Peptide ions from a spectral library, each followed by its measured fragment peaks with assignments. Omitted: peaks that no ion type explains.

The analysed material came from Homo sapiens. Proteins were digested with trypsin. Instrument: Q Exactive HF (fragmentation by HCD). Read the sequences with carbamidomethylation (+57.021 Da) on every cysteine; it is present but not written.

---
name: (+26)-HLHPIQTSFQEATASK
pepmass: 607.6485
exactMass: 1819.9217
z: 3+
mz: [120.080,129.102,130.086,136.087,147.112,164.082,207.113,234.145,235.107,249.171,277.165,305.182,376.712,386.229,406.228,414.224,418.231,477.264,624.361,717.340,968.462]
intensity: [774,622,238,117,370,256,157,270,98,131,363,121,215,268,156,999,125,163,132,136,137]
label: ["immonium F","y1-H2O","y1-NH3","a1","y1","b1","internal SF-CO","y2","internal SF","a2","b2","y3","b6(2+)","a3","y4","b3","b7-H2O(2+)","y5","b5","y7-NH3","y9"]
Confidence in the match: 0.90